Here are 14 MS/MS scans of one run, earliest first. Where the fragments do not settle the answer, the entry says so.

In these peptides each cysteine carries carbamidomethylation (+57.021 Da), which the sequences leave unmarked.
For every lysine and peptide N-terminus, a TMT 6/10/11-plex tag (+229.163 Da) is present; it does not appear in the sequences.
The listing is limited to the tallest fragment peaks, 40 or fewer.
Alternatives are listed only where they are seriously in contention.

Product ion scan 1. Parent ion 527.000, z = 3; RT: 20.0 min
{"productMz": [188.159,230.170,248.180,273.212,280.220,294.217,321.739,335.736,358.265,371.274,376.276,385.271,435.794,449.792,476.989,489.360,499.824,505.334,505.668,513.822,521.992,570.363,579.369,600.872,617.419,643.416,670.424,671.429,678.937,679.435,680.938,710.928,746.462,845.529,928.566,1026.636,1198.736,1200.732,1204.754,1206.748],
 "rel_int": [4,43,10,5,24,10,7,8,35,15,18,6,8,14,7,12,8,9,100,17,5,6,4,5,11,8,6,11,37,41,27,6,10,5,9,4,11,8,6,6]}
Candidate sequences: {"KM(ox)VEQLK": 0.90}
Formula: C62[13C]12H130N13[15N]3O18S; Calculated mass: 1577.9783 Da; Intensity explained: 44%; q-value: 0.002; Order not shown by the fragments: none
Fragment matches: y1 = 376.276, y2 = 489.360, y3 = 617.419, y4 = 746.462, y5 = 845.529, b1++ = 294.217, y1-H2O = 358.265, y6-CH4SO = 928.566, b5-CH4SO = 1026.636, precursor-CH4SO+++ = 505.668, intact tag = 230.170

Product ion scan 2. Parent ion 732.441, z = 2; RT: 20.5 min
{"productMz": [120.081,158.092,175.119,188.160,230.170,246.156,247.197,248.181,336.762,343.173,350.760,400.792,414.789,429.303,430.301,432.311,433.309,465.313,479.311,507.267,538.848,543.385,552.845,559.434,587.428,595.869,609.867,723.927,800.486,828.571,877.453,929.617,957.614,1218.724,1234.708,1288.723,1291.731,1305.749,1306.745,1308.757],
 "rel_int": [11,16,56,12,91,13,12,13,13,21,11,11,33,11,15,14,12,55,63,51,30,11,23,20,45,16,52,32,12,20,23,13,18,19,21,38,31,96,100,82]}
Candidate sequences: {"KLQEFNAR": 0.99}
Formula: C60[13C]8H112N16[15N]2O17; Calculated mass: 1462.8662 Da; Intensity explained: 47%; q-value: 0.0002; Order not shown by the fragments: L2-Q3
Fragment matches: y1 = 175.119, y2 = 246.156, y4 = 507.267, y7 = 877.453, b1 = 587.428, b3 = 828.571, b4 = 957.614, b4++ = 479.311, b5++ = 552.845, b6 = 1218.724, b6++ = 609.867, y1-NH3 = 158.092, y3-NH3 = 343.173, a1 = 559.434, a4 = 929.617, precursor-NH3++ = 723.927, F immonium = 120.081, intact tag = 230.170

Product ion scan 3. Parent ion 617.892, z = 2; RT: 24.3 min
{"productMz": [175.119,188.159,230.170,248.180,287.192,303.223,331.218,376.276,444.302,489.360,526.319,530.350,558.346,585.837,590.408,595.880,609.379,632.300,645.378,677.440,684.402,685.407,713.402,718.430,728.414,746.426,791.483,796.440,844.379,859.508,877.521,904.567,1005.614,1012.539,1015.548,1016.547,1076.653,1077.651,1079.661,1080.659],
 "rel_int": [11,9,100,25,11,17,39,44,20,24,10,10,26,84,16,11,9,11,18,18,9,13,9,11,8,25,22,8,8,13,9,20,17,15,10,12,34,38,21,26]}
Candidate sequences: {"TLNSTLK": 0.80, "TINSTLK": 0.20}
I/L variants: identical fragment masses.
Fragment matches under the best match: y1 = 376.276, y2 = 489.360, y3 = 590.408, y4 = 677.440, y5 = 791.483, y6 = 904.567, b1 = 331.218, b2 = 444.302, b3 = 558.346, b4 = 645.378, b5 = 746.426, b6 = 859.508, b5-H2O = 728.414, a1 = 303.223, a3 = 530.350, a5 = 718.430, precursor-NH3++ = 609.379, intact tag = 230.170

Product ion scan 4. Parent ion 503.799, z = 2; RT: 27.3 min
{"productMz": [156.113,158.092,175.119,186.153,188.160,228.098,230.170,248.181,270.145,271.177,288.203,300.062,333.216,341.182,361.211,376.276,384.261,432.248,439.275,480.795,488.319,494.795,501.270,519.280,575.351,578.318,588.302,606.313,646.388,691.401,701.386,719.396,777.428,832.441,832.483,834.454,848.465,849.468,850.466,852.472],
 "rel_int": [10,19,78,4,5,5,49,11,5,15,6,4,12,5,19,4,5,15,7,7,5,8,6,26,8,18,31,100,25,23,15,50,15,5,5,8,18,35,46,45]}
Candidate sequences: {"MASSLLR": 0.99}
Formula: C40[13C]4H80N11[15N]O12S; Calculated mass: 1005.5844 Da; Intensity explained: 69%; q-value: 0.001; Order not shown by the fragments: none
Fragment matches: y1 = 175.119, y2 = 288.203, y4 = 488.319, y5 = 575.351, y6 = 646.388, b1 = 361.211, b2 = 432.248, b3 = 519.280, b4 = 606.313, b5 = 719.396, b6 = 832.483, y1-NH3 = 158.092, y2-NH3 = 271.177, y3-NH3 = 384.261, b3-H2O = 501.270, b4-H2O = 588.302, b5-H2O = 701.386, a1 = 333.216, a4 = 578.318, a5 = 691.401, precursor-H2O++ = 494.795, intact tag = 230.170

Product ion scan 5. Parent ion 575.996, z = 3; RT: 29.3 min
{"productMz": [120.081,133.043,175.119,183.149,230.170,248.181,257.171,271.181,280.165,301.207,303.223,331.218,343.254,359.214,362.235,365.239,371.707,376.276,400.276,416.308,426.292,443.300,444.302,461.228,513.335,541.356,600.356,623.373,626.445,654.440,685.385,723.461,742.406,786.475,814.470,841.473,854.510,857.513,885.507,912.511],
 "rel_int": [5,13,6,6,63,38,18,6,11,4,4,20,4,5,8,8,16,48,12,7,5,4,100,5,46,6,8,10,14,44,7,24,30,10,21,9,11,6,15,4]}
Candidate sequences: {"TLPLCAVGGDHK": 0.99}
Formula: C70[13C]8H130N18[15N]2O21S; Calculated mass: 1724.9649 Da; Intensity explained: 74%; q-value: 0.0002; Order not shown by the fragments: G9-D10
Fragment matches: y1 = 376.276, y2 = 513.335, y2++ = 257.171, y4 = 685.385, y5 = 742.406, y5++ = 371.707, y6 = 841.473, y7 = 912.511, b1 = 331.218, b2 = 444.302, b3 = 541.356, b4 = 654.440, b5 = 814.470, b6 = 885.507, b2-H2O = 426.292, a1 = 303.223, a2 = 416.308, a4 = 626.445, a5 = 786.475, a6 = 857.513, C(cam) immonium = 133.043, intact tag = 230.170

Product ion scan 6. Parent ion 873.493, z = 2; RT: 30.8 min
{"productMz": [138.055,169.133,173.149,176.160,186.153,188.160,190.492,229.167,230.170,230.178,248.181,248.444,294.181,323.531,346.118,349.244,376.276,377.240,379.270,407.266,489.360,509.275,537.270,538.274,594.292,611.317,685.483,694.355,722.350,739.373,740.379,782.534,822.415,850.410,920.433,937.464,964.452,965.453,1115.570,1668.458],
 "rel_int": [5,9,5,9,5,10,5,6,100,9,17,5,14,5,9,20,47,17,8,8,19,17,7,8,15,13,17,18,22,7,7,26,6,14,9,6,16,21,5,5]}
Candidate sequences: {"FCGQQNPPVIK": 0.99}
Formula: C73[13C]8H130N18[15N]2O20S; Calculated mass: 1744.9700 Da; Intensity explained: 68%; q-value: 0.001; Order not shown by the fragments: P8-V9
Fragment matches: y1 = 376.276, y2 = 489.360, y4 = 685.483, y5 = 782.534, b1 = 377.240, b2 = 537.270, b3 = 594.292, b4 = 722.350, b5 = 850.410, b6 = 964.452, a1 = 349.244, a2 = 509.275, a4 = 694.355, a5 = 822.415, internal PPV = 294.181, internal CGQ = 346.118, internal PPVI = 407.266, intact tag = 230.170

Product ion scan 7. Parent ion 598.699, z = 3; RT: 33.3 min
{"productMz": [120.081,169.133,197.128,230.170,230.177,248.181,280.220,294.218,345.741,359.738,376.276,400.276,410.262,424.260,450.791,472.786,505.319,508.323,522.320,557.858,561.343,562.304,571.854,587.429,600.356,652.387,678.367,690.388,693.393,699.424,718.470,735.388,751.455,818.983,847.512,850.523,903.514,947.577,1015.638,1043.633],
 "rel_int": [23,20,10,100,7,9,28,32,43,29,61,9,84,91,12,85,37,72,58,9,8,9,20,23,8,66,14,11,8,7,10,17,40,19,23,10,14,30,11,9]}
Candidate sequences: {"KMEPVVFEK": 0.99}
Formula: C75[13C]12H143N14[15N]3O20S; Calculated mass: 1793.0730 Da; Intensity explained: 67%; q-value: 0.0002; Order not shown by the fragments: none
Fragment matches: y1 = 376.276, y2 = 505.319, y3 = 652.387, y4 = 751.455, y5 = 850.523, y6 = 947.577, b1 = 587.429, b1++ = 294.218, b2 = 718.470, b2++ = 359.738, b3 = 847.512, b3++ = 424.260, b4++ = 472.786, b5 = 1043.633, b5++ = 522.320, b6++ = 571.854, a5 = 1015.638, internal PV-CO = 169.133, internal PV = 197.128, F immonium = 120.081, intact tag = 230.170

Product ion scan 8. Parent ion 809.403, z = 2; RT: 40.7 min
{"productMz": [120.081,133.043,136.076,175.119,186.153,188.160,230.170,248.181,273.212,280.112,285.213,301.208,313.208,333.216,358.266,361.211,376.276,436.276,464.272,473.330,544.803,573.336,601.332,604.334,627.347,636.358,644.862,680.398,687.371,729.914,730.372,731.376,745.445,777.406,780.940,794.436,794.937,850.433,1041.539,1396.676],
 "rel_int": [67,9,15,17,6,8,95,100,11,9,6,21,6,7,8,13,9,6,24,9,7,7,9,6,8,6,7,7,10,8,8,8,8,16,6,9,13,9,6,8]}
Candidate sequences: {"MVSGM(ox)YMGELVR": 0.45, "MVSGMYM(ox)GELVR": 0.40}
The doubt is over which residue is modified.
Fragment matches under the best match: y1 = 175.119, y5 = 573.336, b1 = 361.211, b4 = 604.334, b5-CH4SO = 687.371, b6-CH4SO = 850.433, a1 = 333.216, precursor-CH4SO++ = 777.406, Y immonium = 136.076, intact tag = 230.170

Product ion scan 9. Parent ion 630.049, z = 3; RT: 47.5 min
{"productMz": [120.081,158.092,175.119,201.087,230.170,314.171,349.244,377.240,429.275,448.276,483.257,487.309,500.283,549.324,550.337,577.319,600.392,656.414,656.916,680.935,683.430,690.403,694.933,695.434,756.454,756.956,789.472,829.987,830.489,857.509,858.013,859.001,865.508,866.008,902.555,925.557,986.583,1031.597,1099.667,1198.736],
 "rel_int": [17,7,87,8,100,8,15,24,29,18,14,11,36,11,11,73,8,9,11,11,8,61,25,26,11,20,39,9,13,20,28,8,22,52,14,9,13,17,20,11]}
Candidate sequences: {"FAELVLEKPLDR": 0.99}
Formula: C82[13C]8H148N18[15N]2O23; Calculated mass: 1887.1235 Da; Intensity explained: 85%; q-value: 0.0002; Order not shown by the fragments: P9-D11
Fragment matches: y1 = 175.119, y4 = 500.283, y5++ = 429.275, y6 = 986.583, y7 = 1099.667, y7++ = 550.337, y8 = 1198.736, y9++ = 656.414, y11++ = 756.454, b1 = 377.240, b2 = 448.276, b3 = 577.319, b4 = 690.403, b5 = 789.472, b6 = 902.555, b7 = 1031.597, b8++ = 694.933, b11++ = 857.509, y1-NH3 = 158.092, y4-NH3 = 483.257, a1 = 349.244, a3 = 549.324, internal AE = 201.087, internal AEL = 314.171, internal EK = 487.309, internal LEK = 600.392, internal KPLD = 683.430, F immonium = 120.081, intact tag = 230.170, y9++ iso1 = 656.916, b8++ iso1 = 695.434, b11++ iso1 = 858.013

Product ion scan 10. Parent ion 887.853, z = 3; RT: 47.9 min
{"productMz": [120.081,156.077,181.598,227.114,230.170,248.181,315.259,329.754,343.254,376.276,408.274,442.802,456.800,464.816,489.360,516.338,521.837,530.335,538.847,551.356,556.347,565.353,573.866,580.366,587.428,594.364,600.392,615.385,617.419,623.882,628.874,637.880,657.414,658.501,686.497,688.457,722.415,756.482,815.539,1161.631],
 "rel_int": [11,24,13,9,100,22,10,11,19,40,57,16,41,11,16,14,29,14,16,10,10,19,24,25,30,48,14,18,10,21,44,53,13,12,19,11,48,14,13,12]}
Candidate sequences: {"KVPEFQSLIGEDATAQLK": 0.95}
Formula: C112[13C]12H204N25[15N]3O35; Calculated mass: 2660.5358 Da; Intensity explained: 50%; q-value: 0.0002; Order not shown by the fragments: P3-E4, G10-T14
Fragment matches: y1 = 376.276, y2 = 489.360, y3 = 617.419, y4 = 688.457, y9 = 1161.631, b1 = 587.428, b2 = 686.497, b4++ = 456.800, b5++ = 530.335, b6++ = 594.364, b7++ = 637.880, y3-NH3 = 600.392, b7-H2O++ = 628.874, a2 = 658.501, F immonium = 120.081, intact tag = 230.170

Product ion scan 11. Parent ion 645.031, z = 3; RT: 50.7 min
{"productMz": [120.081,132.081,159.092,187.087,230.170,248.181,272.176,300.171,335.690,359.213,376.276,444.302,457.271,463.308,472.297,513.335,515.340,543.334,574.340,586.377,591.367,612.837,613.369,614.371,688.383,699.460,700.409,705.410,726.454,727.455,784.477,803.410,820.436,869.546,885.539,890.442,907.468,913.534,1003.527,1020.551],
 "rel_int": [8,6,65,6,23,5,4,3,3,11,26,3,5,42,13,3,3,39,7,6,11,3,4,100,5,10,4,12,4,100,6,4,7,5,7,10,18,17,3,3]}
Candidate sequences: {"ELAALWLSDNQSK": 0.99}
Formula: C81[13C]8H143N19[15N]2O26; Calculated mass: 1932.0722 Da; Intensity explained: 90%; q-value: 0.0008; Order not shown by the fragments: none
Fragment matches: y1 = 376.276, y2 = 463.308, y3 = 591.367, y4 = 705.410, y5 = 820.436, y6 = 907.468, y7 = 1020.551, b1 = 359.213, b2 = 472.297, b3 = 543.334, b4 = 614.371, b5 = 727.455, b6 = 913.534, y3-NH3 = 574.340, y4-NH3 = 688.383, y5-NH3 = 803.410, y6-NH3 = 890.442, y7-NH3 = 1003.527, a2 = 444.302, a3 = 515.340, a4 = 586.377, a5 = 699.460, a6 = 885.539, internal LW-CO = 272.176, internal LW = 300.171, W immonium = 159.092, intact tag = 230.170

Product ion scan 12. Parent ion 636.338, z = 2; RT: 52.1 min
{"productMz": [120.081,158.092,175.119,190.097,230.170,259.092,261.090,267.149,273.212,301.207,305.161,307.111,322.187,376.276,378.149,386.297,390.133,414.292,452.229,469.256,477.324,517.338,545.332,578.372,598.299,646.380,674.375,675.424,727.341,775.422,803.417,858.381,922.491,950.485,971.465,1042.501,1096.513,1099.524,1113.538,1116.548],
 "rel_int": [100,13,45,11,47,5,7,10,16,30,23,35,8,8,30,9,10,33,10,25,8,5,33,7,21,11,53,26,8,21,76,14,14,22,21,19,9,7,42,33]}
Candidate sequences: {"ALMEEFFR": 0.99}
Formula: C56[13C]4H91N12[15N]O15S; Calculated mass: 1270.6583 Da; Intensity explained: 73%; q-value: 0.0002; Order not shown by the fragments: none
Fragment matches: y1 = 175.119, y2 = 322.187, y3 = 469.256, y4 = 598.299, y5 = 727.341, y6 = 858.381, y7 = 971.465, b1 = 301.207, b2 = 414.292, b3 = 545.332, b4 = 674.375, b5 = 803.417, b6 = 950.485, y1-NH3 = 158.092, y2-NH3 = 305.161, y3-NH3 = 452.229, a1 = 273.212, a2 = 386.297, a3 = 517.338, a4 = 646.380, a5 = 775.422, a6 = 922.491, internal EE = 259.092, internal ME = 261.090, internal MEE = 390.133, F immonium = 120.081, intact tag = 230.170

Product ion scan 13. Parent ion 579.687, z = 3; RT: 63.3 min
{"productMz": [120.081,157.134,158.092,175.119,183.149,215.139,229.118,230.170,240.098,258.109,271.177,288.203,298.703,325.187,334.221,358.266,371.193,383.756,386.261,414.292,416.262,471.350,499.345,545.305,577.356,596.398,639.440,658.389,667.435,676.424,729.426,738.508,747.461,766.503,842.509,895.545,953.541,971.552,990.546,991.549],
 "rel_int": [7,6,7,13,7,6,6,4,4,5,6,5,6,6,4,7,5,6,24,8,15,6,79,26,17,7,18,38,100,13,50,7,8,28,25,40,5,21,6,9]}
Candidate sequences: {"GVLPAVELAIEQIR": 0.99}
Formula: C76[13C]4H138N19[15N]O22; Calculated mass: 1736.0399 Da; Intensity explained: 83%; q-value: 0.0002; Order not shown by the fragments: G1-V2
Fragment matches: y1 = 175.119, y2 = 288.203, y3 = 416.262, y4 = 545.305, y5 = 658.389, y6 = 729.426, y7 = 842.509, y8 = 971.552, b2 = 386.261, b3 = 499.345, b4 = 596.398, b5 = 667.435, b6 = 766.503, b7 = 895.545, y1-NH3 = 158.092, y2-NH3 = 271.177, y8-H2O = 953.541, a2 = 358.266, a3 = 471.350, a5 = 639.440, a6 = 738.508, internal VE = 229.118, internal EQ-H2O = 240.098, internal EQ = 258.109, internal IEQ = 371.193, intact tag = 230.170

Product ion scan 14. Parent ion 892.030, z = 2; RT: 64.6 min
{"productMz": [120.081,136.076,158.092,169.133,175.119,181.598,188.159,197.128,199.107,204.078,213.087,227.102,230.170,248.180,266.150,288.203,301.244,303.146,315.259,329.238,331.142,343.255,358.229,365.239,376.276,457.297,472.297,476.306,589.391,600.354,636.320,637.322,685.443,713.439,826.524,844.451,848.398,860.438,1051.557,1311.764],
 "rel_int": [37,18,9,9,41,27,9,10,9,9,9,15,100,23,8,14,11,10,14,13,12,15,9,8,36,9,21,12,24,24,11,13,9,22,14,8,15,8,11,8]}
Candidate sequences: {"LEQLILGQLEELR": 0.99}
Formula: C77[13C]4H140N19[15N]O24; Calculated mass: 1782.0454 Da; Intensity explained: 44%; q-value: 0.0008; Order not shown by the fragments: G7-E11
Fragment matches: y1 = 175.119, y2 = 288.203, y7 = 844.451, y11 = 1311.764, b1 = 343.255, b2 = 472.297, b3 = 600.354, b4 = 713.439, b5 = 826.524, y1-NH3 = 158.092, a1 = 315.259, a4 = 685.443, intact tag = 230.170

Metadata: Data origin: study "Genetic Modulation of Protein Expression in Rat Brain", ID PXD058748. Sample organism: Rattus norvegicus. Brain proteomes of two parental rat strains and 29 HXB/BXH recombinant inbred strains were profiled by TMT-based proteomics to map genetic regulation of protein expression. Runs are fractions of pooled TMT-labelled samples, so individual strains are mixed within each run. The sample: material: whole brain. The digesting enzyme was trypsin. Fragment spectra were generated by HCD and measured on Orbitrap Fusion.